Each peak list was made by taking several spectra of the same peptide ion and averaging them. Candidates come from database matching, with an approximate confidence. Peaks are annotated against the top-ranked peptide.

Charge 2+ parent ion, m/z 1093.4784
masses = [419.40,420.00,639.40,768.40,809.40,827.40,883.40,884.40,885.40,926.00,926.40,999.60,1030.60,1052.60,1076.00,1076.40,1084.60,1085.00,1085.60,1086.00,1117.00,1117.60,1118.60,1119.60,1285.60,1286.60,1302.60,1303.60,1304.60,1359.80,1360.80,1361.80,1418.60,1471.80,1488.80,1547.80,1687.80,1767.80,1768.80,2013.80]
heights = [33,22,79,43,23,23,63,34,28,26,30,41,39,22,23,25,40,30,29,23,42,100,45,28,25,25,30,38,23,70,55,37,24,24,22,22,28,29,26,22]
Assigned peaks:
y3 419.40
y5 639.40
y6 768.40
y7 883.40
y8 1030.60
y9 1117.60
y11 1302.60
y12 1359.80
y15 1687.80
y16++ 926.40
y17++ 999.60
b7 827.40
b12 1303.60
b13 1418.60
b14 1547.80
b16 1767.80
b7-H2O 809.40
b10-NH3 1052.60
b12-NH3 1286.60
b12-H2O or y11-NH3 1285.60
p-H2O++ 1084.60
y9 13C 1118.60
b12 13C 1304.60
y12 13C 1360.80
b16 13C 1768.80
Leading candidate: TSFYAEQGGQSFDEGYMLR, 99%
Calculated mass: 2184.9422 Da
Intensity explained: 70%
Bonds covered: 11 of 18
Residues whose order the peaks leave open: T1-S2, A5-Q7, G9-Q10, G15-Y16, M17-R19

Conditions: Sample source (organism): Danio rerio. The fragments were produced by CID. Fragment m/z values are accurate only to about 0.5.